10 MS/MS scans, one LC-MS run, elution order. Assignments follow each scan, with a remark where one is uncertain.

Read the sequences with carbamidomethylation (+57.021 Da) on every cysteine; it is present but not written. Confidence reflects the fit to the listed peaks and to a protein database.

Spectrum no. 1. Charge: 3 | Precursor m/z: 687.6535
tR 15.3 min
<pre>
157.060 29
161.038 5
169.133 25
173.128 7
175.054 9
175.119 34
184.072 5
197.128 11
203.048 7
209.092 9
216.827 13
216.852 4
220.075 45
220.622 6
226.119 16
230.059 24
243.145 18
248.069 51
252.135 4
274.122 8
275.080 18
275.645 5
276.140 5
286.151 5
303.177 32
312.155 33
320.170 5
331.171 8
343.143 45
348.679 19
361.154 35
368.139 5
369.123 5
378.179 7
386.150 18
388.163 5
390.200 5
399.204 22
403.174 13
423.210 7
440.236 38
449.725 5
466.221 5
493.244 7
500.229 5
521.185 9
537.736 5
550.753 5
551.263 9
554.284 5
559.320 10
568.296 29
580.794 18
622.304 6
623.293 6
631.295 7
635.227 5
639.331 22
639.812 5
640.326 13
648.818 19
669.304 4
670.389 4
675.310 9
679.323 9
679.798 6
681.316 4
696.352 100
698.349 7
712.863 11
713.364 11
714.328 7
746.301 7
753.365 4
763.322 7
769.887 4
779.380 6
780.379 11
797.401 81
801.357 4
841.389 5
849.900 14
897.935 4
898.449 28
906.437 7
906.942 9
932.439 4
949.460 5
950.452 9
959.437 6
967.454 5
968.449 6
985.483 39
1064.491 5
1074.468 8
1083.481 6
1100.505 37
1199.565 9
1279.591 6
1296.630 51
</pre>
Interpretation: CSLCNKPVDSTTGAQHQR as its M+2 isotope [0.99]
Mods: only the fixed ones; Order not fixed by the main ion series: C1-S2
Assignments:
169.133,PV-CO internal
175.119,y1
197.128,PV internal
220.075,a2
220.622,y3++
230.059,b2-H2O
243.145,NK internal
248.069,b2
274.122,LC internal
275.080,CN internal
276.140,y4-NH3++
286.151,y2-NH3
303.177,y2
312.155,PVD internal
320.170,y5++
343.143,b3-H2O
348.679,y6++
361.154,b3
388.163,LCN internal
390.200,y7-H2O++
399.204,y7++
403.174,CNK internal
423.210,y3-NH3
440.236,y3
449.725,y8++
493.244,y9++
500.229,CNKP internal
521.185,b4
537.736,b9++
550.753,y10++
551.263,y4-NH3
568.296,y4
622.304,y5-NH3
635.227,b5
639.331,y5
639.812,y12-H2O++
648.818,y12++
679.323,y6-NH3
681.316,p-NH3+++
696.352,y6
712.863,y13++
713.364,y13++ 13C
746.301,b6-NH3
763.322,b6
769.887,y14++
780.379,y7-NH3
797.401,y7
801.357,b15-H2O++
841.389,y15-NH3++
849.900,y15++
897.935,y16-NH3++
898.449,y8
906.437,y16++
906.942,y16++ 13C
959.437,b8
968.449,y9-NH3
985.483,y9
1074.468,b9
1083.481,y10-NH3
1100.505,y10
1199.565,y11
1279.591,y12-NH3
1296.630,y12

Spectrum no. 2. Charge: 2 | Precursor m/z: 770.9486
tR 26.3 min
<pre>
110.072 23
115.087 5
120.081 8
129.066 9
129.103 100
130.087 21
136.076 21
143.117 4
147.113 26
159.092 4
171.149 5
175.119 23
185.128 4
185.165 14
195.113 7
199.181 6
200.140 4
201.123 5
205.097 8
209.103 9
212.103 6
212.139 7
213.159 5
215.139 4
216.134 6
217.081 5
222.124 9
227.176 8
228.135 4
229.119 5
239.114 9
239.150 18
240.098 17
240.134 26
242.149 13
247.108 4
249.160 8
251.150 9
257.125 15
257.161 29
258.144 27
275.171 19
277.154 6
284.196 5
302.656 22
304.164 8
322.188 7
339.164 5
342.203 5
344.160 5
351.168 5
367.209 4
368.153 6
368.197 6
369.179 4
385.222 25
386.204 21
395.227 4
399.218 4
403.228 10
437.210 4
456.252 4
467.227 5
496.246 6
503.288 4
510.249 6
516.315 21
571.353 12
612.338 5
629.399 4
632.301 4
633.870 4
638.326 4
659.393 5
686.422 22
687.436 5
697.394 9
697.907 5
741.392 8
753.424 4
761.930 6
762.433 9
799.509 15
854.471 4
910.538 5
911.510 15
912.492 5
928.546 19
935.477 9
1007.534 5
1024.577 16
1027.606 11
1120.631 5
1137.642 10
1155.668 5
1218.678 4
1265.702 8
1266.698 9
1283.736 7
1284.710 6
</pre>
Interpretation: KQQQVELGLLQQK as its M+1 isotope [0.99]
Mods: none; Order not fixed by the main ion series: K1-Q2
Assignments:
129.103,y1-H2O
130.087,y1-NH3
147.113,y1
199.181,LL-CO internal
200.140,QV-CO internal
201.123,VE-CO internal
227.176,LL internal
228.135,QV internal
229.119,VE internal
239.150,b2-H2O
240.134,b2-NH3
242.149,LQ internal
257.125,QQ internal
257.161,b2
258.144,y2-NH3
275.171,y2
284.196,LGL internal
342.203,VEL internal
367.209,b3-H2O
368.197,b3-NH3
385.222,b3
386.204,y3-NH3
403.228,y3
456.252,b8++
496.246,b4-NH3
516.315,y4
612.338,b5
629.399,y5
686.422,y6
697.394,b12++
741.392,b6
761.930,p-NH3++
762.433,p-NH3++ 13C
799.509,y7
854.471,b7
910.538,y8-H2O
911.510,b8
928.546,y8
1007.534,b9-NH3
1024.577,b9
1027.606,y9
1120.631,b10-NH3
1137.642,b10
1155.668,y10
1265.702,b11
1266.698,y11-NH3
1283.736,y11

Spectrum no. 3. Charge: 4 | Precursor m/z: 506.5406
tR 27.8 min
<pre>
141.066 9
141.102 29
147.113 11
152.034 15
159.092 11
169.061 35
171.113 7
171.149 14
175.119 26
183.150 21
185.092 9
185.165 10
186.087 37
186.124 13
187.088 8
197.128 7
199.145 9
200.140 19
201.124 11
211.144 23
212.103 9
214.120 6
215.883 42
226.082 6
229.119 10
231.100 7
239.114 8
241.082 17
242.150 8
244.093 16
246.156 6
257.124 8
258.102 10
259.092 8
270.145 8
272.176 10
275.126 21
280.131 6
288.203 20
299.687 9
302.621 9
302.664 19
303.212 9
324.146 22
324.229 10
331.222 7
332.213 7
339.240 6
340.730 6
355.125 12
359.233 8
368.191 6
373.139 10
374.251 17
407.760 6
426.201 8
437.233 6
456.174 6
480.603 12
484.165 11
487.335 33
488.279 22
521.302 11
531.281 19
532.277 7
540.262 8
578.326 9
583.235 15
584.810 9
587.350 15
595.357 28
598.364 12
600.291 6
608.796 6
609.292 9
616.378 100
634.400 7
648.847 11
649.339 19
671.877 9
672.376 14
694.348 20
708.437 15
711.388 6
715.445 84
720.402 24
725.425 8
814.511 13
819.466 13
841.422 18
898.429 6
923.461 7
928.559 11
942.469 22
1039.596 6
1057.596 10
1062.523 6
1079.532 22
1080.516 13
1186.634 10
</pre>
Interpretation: GQAKPLLQEENVVEIARK as its M+1 isotope [0.99]
Mods: none; Order not fixed by the main ion series: G1-Q2, P5-L6
Assignments:
147.113,y1
169.061,b2-NH3
186.087,b2
239.114,b3-H2O
257.124,b3
272.176,y7+++
299.687,y5-H2O++
303.212,y2
324.229,PLL internal
339.240,KPL internal
368.191,b4-NH3
374.251,y3
407.760,y7++
487.335,y4
578.326,b6-NH3
595.357,b6
598.364,y5-H2O
616.378,y5
648.847,y11-H2O++
649.339,y11-NH3++
708.437,b7
715.445,y6
814.511,y7
819.466,y14++
928.559,y8
1039.596,y9-H2O
1057.596,y9
1186.634,y10

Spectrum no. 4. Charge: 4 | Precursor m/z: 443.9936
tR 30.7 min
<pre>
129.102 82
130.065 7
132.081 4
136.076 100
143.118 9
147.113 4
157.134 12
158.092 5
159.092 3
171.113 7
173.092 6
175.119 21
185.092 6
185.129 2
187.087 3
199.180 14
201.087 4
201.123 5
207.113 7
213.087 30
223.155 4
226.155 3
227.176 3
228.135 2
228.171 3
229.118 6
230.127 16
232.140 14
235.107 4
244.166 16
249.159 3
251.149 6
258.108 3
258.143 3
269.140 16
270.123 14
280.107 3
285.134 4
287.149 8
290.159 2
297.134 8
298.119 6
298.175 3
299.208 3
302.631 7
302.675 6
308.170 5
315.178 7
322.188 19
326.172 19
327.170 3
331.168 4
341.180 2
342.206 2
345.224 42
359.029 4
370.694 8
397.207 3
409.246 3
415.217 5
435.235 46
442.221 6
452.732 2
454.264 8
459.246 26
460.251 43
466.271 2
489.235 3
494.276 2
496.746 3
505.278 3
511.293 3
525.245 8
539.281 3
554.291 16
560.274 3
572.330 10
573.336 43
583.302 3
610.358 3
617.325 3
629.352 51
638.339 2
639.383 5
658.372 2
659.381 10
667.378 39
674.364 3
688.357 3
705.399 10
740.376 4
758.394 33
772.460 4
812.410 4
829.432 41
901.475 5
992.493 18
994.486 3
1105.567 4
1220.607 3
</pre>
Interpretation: IGGVKPDIYAEGLHFR as its M+1 isotope [0.99]
Mods: none; Order not fixed by the main ion series: I1-G2, V4-P6
Assignments:
136.076,imm(Y)
143.118,a2
158.092,y1-NH3
171.113,b2
175.119,y1
228.135,b3
230.127,y3++
258.108,AEG internal
308.170,GLH internal
315.178,y5++
322.188,y2
326.172,PDI internal
341.180,KPD internal
370.694,y6-H2O++
415.217,y7++
442.221,y3-NH3
454.264,KPDI internal
459.246,y3
489.235,PDIY internal
496.746,y8++
560.274,PDIYA internal
572.330,y4
573.336,y4 13C
629.352,y5
639.383,a7
667.378,b7
758.394,y6
812.410,y7-NH3
829.432,y7
992.493,y8
1220.607,y10

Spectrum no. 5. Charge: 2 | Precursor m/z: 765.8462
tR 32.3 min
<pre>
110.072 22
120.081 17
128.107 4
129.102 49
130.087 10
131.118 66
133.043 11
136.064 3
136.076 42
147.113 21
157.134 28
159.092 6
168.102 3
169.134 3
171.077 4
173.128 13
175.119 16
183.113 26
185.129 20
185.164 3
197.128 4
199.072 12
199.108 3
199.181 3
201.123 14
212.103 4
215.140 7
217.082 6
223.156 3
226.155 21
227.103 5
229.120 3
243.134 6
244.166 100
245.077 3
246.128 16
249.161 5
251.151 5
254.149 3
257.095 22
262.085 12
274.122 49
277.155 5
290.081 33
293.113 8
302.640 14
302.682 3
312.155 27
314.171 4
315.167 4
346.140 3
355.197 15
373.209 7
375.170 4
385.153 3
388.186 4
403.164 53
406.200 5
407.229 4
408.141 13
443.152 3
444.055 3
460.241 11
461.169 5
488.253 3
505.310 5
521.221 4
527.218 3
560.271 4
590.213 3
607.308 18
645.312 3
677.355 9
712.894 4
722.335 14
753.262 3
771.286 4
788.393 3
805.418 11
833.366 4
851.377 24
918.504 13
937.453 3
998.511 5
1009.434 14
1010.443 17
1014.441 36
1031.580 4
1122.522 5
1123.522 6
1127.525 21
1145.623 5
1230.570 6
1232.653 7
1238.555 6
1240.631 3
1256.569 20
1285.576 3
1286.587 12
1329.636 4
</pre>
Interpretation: LCELYEDFSEPK as its M+1 isotope [0.99]
Mods: only the fixed ones; Order not fixed by the main ion series: L1-C2
Assignments:
120.081,imm(F)
129.102,y1-H2O
130.087,y1-NH3
133.043,imm(C(cam))
136.076,imm(Y)
147.113,y1
199.072,SE-H2O internal
199.108,EP-CO internal
215.140,EL-CO internal
217.082,SE internal
226.155,y2-H2O
227.103,EP internal
243.134,EL internal
244.166,y2
245.077,ED internal
246.128,a2
249.161,LY-CO internal
262.085,CE-CO internal
274.122,b2
277.155,LY internal
290.081,CE internal
293.113,YE internal
355.197,y3-H2O
373.209,y3
375.170,a3
385.153,b3-H2O
388.186,ELY-H2O internal
403.164,b3
406.200,ELY internal
408.141,YED internal
460.241,y4
521.221,LYED internal
607.308,y5
722.335,y6
833.366,y7-H2O
851.377,y7
1014.441,y8
1127.525,y9
1238.555,y10-H2O
1256.569,y10

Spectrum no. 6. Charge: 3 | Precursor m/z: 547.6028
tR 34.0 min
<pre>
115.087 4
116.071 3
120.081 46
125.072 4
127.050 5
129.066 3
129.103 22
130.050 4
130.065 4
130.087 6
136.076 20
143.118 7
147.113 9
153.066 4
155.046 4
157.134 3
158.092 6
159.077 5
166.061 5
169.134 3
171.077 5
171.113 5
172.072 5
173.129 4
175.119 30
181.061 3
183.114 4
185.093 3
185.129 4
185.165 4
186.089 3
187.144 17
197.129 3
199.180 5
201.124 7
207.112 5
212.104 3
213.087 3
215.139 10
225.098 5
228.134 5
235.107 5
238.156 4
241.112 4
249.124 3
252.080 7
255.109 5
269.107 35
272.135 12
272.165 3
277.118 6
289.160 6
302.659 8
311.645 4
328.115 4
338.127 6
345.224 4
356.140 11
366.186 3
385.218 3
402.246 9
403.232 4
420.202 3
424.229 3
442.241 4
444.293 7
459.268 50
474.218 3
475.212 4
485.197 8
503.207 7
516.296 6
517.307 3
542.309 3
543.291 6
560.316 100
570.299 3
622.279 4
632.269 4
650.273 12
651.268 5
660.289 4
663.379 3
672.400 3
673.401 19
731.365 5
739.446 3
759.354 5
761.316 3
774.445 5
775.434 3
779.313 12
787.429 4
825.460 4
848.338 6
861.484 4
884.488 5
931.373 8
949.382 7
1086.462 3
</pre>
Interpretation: MHSFFESTITGLNR as its M+1 isotope [0.99]
Mods: none; Order not fixed by the main ion series: M1-H2
Assignments:
120.081,imm(F)
143.118,GL-CO internal
158.092,y1-NH3
159.077,TG internal
171.113,GL internal
175.119,y1
187.144,TI-CO internal
197.129,TI-H2O internal
207.112,SF-CO internal
215.139,TI internal
225.098,HS internal
228.134,LN internal
235.107,SF internal
241.112,a2
249.124,FE-CO internal
269.107,b2
272.135,y2-NH3
277.118,FE internal
289.160,y2
338.127,b3-H2O
356.140,b3
385.218,y3-NH3
402.246,y3
442.241,y4-NH3
459.268,y4
475.212,a4
485.197,b4-H2O
503.207,b4
542.309,y5-H2O
543.291,y5-NH3
560.316,y5
622.279,a5
632.269,b5-H2O
650.273,b5
673.401,y6
761.316,b6-H2O
774.445,y7
779.313,b6
848.338,b7-H2O
861.484,y8
949.382,b8-H2O

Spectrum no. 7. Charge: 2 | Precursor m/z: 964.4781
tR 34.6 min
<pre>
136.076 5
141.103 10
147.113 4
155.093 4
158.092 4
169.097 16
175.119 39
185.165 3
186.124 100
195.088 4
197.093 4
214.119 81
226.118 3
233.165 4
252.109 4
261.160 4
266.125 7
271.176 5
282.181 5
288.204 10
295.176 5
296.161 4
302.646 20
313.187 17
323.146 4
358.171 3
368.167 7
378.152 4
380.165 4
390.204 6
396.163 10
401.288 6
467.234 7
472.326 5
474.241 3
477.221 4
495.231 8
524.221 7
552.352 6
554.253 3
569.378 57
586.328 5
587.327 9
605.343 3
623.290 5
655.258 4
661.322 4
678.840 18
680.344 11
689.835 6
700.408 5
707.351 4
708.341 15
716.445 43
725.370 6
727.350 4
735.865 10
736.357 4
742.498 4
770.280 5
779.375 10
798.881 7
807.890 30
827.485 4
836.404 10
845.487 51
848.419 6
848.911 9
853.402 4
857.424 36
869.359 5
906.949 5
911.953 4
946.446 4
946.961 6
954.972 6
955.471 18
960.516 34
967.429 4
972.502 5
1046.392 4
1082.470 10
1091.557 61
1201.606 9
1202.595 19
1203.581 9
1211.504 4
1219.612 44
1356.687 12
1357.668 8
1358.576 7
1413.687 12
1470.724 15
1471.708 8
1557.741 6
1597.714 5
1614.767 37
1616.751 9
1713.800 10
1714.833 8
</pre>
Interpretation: NVVGSGGHQMDEFPALLR as its M+1 isotope [0.99]
Mods: none; Order not fixed by the main ion series: none
Assignments:
141.103,PA-CO internal
158.092,y1-NH3
169.097,PA internal
175.119,y1
186.124,a2
195.088,GH internal
197.093,b2-NH3
214.119,b2
252.109,GGH internal
266.125,HQ internal
271.176,y2-NH3
282.181,PAL internal
288.204,y2
295.176,b3-H2O
296.161,b3-NH3
313.187,b3
323.146,GHQ internal
380.165,GGHQ internal
401.288,y3
472.326,y4
552.352,y5-NH3
554.253,b7-NH3
569.378,y5
678.840,y11++
680.344,a8
707.351,y12++
708.341,b8
716.445,y6
727.350,y13-NH3++
735.865,y13++
779.375,y14++
798.881,y15-H2O++
807.890,y15++
827.485,y7-H2O
836.404,b9
845.487,y7
848.419,y16-H2O++
848.911,y16-NH3++
857.424,y16++
906.949,y17++
954.972,p-H2O++
955.471,p-NH3++
960.516,y8
967.429,b10
1082.470,b11
1091.557,y9
1201.606,y10-H2O
1202.595,y10-NH3
1211.504,b12
1219.612,y10
1356.687,y11
1358.576,b13
1413.687,y12
1470.724,y13
1557.741,y14
1614.767,y15

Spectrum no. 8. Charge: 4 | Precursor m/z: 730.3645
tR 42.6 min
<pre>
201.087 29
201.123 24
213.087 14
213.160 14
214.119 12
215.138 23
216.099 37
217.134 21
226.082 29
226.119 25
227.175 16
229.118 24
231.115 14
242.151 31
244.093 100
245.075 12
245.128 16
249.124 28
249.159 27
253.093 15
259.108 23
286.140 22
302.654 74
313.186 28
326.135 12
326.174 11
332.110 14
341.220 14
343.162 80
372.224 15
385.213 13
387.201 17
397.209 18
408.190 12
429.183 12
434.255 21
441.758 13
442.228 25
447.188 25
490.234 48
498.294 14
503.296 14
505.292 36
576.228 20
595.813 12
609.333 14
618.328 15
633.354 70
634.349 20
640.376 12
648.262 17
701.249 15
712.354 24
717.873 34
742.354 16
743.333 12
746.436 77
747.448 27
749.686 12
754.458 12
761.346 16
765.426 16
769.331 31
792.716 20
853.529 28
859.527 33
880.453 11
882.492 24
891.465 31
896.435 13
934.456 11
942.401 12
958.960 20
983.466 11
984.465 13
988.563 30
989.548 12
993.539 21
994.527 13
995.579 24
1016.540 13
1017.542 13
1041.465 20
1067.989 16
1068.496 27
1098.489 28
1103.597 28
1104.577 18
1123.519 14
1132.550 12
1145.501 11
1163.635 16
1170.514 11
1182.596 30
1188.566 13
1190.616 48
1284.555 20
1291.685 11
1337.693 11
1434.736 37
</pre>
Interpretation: VVNEVIQSMHDTEPFSDELLQAMKR as its M+2 isotope [0.99]
Mods: none; Order not fixed by the main ion series: V1-N3, I6-Q7, S8-M9, H10-E13, M23-R25
Assignments:
313.186,b3
332.110,SDE internal
341.220,VIQ internal
343.162,VNE internal
434.255,y3
442.228,b4
447.188,PFSD internal
505.292,y4
576.228,PFSDE internal
595.813,y10++
633.354,y5
717.873,y12++
746.436,y6
765.426,b7-NH3
792.716,y20+++
859.527,y7
958.960,y16++
988.563,y8
1067.989,y18++
1068.496,y18++ 13C
1103.597,y9
1123.519,y19-NH3++
1188.566,y20++
1190.616,y10
1337.693,y11
1434.736,y12

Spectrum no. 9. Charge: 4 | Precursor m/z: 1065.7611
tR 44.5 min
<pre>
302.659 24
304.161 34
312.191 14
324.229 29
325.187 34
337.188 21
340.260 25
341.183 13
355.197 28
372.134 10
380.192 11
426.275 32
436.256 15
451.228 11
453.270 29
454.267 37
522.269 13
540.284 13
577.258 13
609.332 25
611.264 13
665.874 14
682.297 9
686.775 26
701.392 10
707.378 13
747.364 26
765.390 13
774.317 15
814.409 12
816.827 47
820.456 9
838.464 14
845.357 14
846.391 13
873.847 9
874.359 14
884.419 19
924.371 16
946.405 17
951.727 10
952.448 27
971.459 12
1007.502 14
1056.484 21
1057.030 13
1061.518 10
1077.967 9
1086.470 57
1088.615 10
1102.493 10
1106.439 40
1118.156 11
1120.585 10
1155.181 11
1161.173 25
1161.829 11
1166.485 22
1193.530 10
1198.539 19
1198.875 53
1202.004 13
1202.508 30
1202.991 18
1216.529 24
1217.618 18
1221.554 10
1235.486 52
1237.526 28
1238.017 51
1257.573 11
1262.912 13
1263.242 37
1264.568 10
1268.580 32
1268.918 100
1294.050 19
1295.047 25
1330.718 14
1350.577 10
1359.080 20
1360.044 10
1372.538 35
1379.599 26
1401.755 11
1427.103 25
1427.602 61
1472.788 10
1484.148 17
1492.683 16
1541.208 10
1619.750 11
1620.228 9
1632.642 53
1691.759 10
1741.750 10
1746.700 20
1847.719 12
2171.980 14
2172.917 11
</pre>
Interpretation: GISPVPIIEN[Deamidated]GTLIHEIAACPNLTNPYHECTAYCFER as its M+2 isotope [0.60]; or GISPVPIIENGTLIHEIAACPNLTNPYHECTAYCFER as its M+3 isotope [0.30]
The extra dalton could be deamidation or an isotope peak.
Assignments for the first candidate:
304.161,y2
324.229,PII internal
325.187,PNL internal
337.188,b4-H2O
355.197,b4
372.134,CPN internal
380.192,IHE internal
436.256,b5-H2O
451.228,y3
453.270,PIIE internal
454.267,b5
611.264,y4
686.775,y10++
774.317,y5
816.827,y12++
845.357,y6
873.847,y13++
924.371,y14++
946.405,y7
951.727,y23+++
1077.967,y17-NH3++
1086.470,y17++
1106.439,y8
1118.156,y28+++
1161.173,y29+++
1166.485,y18++
1198.875,y30+++
1202.004,y19++
1202.508,y19++ 13C
1235.486,y9
1237.526,y20++
1238.017,y20++ 13C
1268.918,y32+++
1294.050,y21++
1372.538,y10
1427.103,y23++
1427.602,y23++ 13C
1632.642,y12
1746.700,y13
1847.719,y14

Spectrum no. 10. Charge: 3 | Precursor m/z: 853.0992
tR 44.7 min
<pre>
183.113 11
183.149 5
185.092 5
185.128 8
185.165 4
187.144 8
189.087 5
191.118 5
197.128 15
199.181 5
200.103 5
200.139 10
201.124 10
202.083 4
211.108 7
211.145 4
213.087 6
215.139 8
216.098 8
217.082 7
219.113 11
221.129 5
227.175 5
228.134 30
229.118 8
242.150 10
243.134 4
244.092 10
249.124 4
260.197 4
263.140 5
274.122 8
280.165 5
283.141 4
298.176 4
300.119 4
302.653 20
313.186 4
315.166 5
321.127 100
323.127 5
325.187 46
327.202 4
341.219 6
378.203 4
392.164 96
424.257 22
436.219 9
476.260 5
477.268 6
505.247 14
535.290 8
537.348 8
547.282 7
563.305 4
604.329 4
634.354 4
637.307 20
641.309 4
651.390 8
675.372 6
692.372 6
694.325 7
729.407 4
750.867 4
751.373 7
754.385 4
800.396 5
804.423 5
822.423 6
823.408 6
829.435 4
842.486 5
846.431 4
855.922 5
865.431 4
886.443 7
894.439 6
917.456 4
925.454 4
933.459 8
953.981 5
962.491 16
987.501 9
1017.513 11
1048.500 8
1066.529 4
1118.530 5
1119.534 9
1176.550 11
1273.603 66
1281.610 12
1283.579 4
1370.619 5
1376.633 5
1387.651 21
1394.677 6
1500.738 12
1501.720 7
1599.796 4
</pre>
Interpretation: LNTDQYSNILIYMTGHGGNGFLK as its M+1 isotope [0.85]; or LNTDQYSN[Deamidated]ILIYMTGHGGNGFLK [0.05]
The extra dalton could be deamidation or an isotope peak.
Mods: none; Order not fixed by the main ion series: L1-N2, T3-I9, G17-F21, L22-K23
Assignments for the first candidate:
200.139,a2
211.108,b2-NH3
228.134,b2
260.197,y2
641.309,y12++
692.372,y7
754.385,y14++
829.435,y8
886.443,y9
987.501,y10
1048.500,y19-NH3++
1118.530,y11
1119.534,y11 13C
1281.610,y12
1394.677,y13

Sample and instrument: Sampled organism(s): Echinococcus multilocularis. Sample conditions: material: metacestode vesicle tissue; method: nanoLC C18, Q Exactive, data-dependent label-free. Digested with trypsin. Frag. method: HCD.